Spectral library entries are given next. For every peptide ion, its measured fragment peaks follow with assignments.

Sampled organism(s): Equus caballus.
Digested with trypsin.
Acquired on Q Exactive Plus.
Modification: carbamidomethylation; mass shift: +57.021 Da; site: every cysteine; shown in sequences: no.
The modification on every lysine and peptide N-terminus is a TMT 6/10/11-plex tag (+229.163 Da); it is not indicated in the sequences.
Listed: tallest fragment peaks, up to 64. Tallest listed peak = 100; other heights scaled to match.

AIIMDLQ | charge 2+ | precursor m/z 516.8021
101.071	9	Q immonium
102.055	6	?
103.039	9	?
104.053	16	M immonium
110.071	18	?
113.060	2	?
120.081	8	?
132.102	2	?
133.086	12	?
136.075	4	?
147.076	95	y1
157.134	2	?
159.091	3	?
173.150	2	?
175.119	4	?
175.156	3	?
183.113	3	?
188.159	3	?
201.123	9	?
207.041	2	?
230.170	44	tag ion
243.133	4	y2-NH3
245.113	2	?
247.074	7	int(MD)
248.180	7	?
260.160	11	y2
273.212	12	a1
301.207	39	b1
301.242	3	?
314.154	2	?
315.260	2	?
317.202	4	?
329.239	4	?
331.217	2	?
343.254	7	?
345.197	4	?
360.159	2	int(IMD)
376.278	4	?
386.297	14	a2
402.289	3	?
413.293	3	?
414.291	60	b2
430.286	10	?
444.267	2	?
458.280	2	?
489.325	5	?
499.379	7	a3
523.292	2	?
526.375	3	?
527.375	52	b3
543.329	3	?
580.310	4	?
586.364	3	?
634.844	2	?
657.405	5	?
658.416	17	b4
701.462	5	?
772.441	4	?
773.442	100	b5
802.454	2	?
858.535	3	a6
874.563	2	?
876.569	2	?
886.528	3	b6
Posterior probability: 95%

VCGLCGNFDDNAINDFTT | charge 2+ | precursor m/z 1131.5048
120.081	57	F immonium
133.043	9	C(cam) immonium
138.055	100	?
144.065	10	?
168.066	40	?
185.055	11	?
185.092	14	?
185.201	7	?
186.075	27	?
192.806	9	?
204.087	59	?
221.129	9	?
230.077	28	?
230.170	55	tag ion
250.736	9	?
263.101	9	?
274.090	11	?
279.706	8	?
301.242	17	a1
329.238	28	b1
343.161	14	int(IND)
350.171	8	y3-H2O
366.139	14	?
377.148	18	?
416.139	13	int(DDNA)
489.268	13	b2
543.332	27	?
546.291	19	b3
631.375	19	a4
659.371	52	b4
665.538	9	?
768.323	11	?
776.841	40	?
777.332	32	?
819.401	39	b5
876.421	14	b6
906.003	9	?
990.456	36	b7
1137.521	12	b8
1252.544	22	b9
1481.612	13	b11
1482.589	14	?
1504.693	10	?
1526.667	13	?
1552.619	17	?
1665.726	10	b13
Posterior probability: 99%